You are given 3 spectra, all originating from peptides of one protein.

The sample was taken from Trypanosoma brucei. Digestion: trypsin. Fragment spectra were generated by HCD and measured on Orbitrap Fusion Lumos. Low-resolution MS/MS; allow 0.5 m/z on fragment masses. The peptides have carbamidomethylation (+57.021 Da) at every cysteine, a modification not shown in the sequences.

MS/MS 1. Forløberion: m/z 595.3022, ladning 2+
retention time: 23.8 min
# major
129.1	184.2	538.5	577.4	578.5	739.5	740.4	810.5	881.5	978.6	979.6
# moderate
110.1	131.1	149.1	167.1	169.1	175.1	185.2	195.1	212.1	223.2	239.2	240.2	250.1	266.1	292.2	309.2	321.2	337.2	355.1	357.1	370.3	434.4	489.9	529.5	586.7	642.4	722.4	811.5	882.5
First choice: NPPAAPIGCHR (99%)
Ions assigned: {"Imm-H": 110.1, "y1": 175.1, "a2": 184.2, "b2-NH3": 195.1, "b2": 212.1, "b3-NH3": 292.2, "b3": 309.2, "y6²⁺": 370.3, "b5-NH3": 434.4, "y9²⁺": 489.9, "y10²⁺": 538.5, "y5": 642.4, "y6-NH3": 722.4, "y6": 739.5, "y6 isotope": 740.4, "y7": 810.5, "y7 isotope": 811.5, "y8": 881.5, "y8 isotope": 882.5, "y9": 978.6, "y9 isotope": 979.6}

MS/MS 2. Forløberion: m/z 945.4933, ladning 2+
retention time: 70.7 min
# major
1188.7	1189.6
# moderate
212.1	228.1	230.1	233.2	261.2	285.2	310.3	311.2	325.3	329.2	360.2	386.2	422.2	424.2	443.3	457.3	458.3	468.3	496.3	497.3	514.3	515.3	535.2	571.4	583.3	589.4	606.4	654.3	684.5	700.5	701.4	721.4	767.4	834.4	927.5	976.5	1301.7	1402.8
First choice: LFVQTIPDAALDALCDK (99%)
Ions assigned: {"a2": 233.2, "b2": 261.2, "b3": 360.2, "y3": 422.2, "y4": 535.2, "b5-H2O": 571.4, "b5": 589.4, "y5": 606.4, "b6-H2O": 684.5, "y6": 721.4, "y7": 834.4, "y9": 976.5, "y11": 1188.7, "y11 isotope": 1189.6, "y12": 1301.7, "y13": 1402.8}

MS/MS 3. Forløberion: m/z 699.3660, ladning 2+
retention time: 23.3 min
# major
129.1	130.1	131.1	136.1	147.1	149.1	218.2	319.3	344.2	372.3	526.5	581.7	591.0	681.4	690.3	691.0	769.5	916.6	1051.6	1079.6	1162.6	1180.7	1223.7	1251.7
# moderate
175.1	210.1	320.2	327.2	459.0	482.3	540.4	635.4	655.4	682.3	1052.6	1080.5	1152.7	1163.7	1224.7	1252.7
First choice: SKRPNGEFYTAK (99%)
Ions assigned: {"y1-H2O": 129.1, "Imm-Y": 136.1, "y1": 147.1, "y2": 218.2, "y3": 319.3, "a3": 344.2, "b3": 372.3, "b8²⁺": 459.0, "y4": 482.3, "b9²⁺": 540.4, "b10²⁺": 591.0, "precursor-H2O²⁺": 690.3, "b7": 769.5, "b8": 916.6, "b9": 1079.6, "b9 isotope": 1080.5, "a10": 1152.7, "b10-H2O": 1162.6, "b10-H2O isotope": 1163.7, "b10": 1180.7, "b11": 1251.7, "b11 isotope": 1252.7}

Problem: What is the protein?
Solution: DM10 domain-containing protein (Tb11.47.0006, Q387A9).

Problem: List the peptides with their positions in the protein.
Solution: NPPAAPIGCHR (383-393), SKRPNGEFYTAK (474-485), LFVQTIPDAALDALCDK (699-715).

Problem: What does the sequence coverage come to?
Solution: 5%, that is 40 of 752 residues.